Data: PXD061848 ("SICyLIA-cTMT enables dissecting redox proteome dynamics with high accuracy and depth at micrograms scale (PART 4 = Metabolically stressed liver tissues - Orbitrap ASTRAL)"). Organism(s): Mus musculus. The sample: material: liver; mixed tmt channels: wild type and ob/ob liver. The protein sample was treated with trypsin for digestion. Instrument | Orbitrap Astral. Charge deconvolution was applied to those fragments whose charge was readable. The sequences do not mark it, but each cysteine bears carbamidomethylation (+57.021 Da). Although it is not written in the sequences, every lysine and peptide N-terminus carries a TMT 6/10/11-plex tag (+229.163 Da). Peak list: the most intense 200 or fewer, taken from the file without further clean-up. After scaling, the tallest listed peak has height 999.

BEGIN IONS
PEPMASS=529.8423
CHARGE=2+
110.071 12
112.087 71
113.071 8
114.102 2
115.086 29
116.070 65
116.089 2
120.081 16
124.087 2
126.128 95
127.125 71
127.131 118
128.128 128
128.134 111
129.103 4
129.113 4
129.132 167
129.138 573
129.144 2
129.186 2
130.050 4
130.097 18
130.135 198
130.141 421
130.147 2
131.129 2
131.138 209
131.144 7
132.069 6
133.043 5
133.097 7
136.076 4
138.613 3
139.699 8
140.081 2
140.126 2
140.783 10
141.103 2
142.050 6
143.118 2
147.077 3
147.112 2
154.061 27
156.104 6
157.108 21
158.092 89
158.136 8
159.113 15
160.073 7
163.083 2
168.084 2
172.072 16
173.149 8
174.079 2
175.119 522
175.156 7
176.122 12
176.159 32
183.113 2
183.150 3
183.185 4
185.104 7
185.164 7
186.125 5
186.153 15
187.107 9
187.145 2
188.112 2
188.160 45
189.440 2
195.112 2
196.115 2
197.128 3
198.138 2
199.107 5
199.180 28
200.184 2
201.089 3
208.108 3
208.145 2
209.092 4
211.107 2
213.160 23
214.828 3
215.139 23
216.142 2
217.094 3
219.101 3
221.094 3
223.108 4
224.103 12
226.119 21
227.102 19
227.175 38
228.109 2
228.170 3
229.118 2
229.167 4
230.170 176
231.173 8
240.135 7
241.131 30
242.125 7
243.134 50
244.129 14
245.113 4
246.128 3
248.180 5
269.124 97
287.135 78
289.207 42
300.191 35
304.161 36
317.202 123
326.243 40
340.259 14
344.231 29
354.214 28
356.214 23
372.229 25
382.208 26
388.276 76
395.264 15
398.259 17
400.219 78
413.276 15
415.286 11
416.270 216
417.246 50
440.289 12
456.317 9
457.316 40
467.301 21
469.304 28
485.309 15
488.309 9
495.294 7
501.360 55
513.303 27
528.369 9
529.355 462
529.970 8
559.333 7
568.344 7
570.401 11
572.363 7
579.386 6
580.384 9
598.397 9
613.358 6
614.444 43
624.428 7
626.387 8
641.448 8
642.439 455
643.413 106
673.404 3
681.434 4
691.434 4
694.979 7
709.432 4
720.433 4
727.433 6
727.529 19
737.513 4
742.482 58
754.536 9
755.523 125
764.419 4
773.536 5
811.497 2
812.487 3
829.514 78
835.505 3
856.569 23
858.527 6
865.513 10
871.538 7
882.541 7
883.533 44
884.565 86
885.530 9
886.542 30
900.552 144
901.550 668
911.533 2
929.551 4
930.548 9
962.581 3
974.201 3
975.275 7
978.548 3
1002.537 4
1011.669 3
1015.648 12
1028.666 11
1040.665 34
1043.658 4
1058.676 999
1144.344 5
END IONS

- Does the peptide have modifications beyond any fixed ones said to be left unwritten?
  No, none to report.

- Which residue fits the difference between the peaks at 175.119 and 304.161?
  Peak-to-peak difference 129.042; matches glutamate (E), residue mass 129.043.

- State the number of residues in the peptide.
  Residues: 7.

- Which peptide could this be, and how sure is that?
    SVLLLER: 95%

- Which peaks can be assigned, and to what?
  m/z 112.087: imm R-NH3
m/z 126.128: reporter ion
m/z 127.125: reporter ion
m/z 127.131: reporter ion
m/z 128.128: reporter ion
m/z 128.134: reporter ion
m/z 129.113: imm R
m/z 129.132: reporter ion
m/z 129.138: reporter ion
m/z 129.144: reporter ion
m/z 130.135: reporter ion
m/z 130.141: reporter ion
m/z 130.147: reporter ion
m/z 131.138: reporter ion
m/z 131.144: reporter ion
m/z 157.108: y(1)-H2O
m/z 158.092: y(1)-NH3
m/z 175.119: y(1)
m/z 176.122: y(1) isotope
m/z 230.170: whole tag
m/z 231.173: whole tag isotope
m/z 287.135: y(2)-NH3
m/z 289.207: a(1)
m/z 304.161: y(2)
m/z 317.202: b(1)
m/z 326.243: internal VLL
m/z 340.259: internal LLL
m/z 388.276: a(2)
m/z 398.259: b(2)-H2O
m/z 400.219: y(3)-NH3
m/z 416.270: b(2)
m/z 417.246: y(3)
m/z 469.304: internal LLLE
m/z 501.360: a(3)
m/z 513.303: y(4)-NH3
m/z 614.444: a(4)
m/z 624.428: b(4)-H2O
m/z 626.387: y(5)-NH3
m/z 642.439: b(4)
m/z 643.413: y(5)
m/z 727.529: a(5)
m/z 737.513: b(5)-H2O
m/z 742.482: y(6)
m/z 755.523: b(5)
m/z 856.569: a(6)
m/z 884.565: b(6)
m/z 1058.676: parent

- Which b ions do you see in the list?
  b1, b2, b4, b5 and b6.

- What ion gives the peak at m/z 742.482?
  What appears at m/z 742.482 is y(6), namely the last 6 residues (VLLLER), charge 1+.

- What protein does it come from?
  Triokinase/FMN cyclase (Tkfc, Q8VC30), residues 436 to 442 (not unique: other genes encoding it, 1).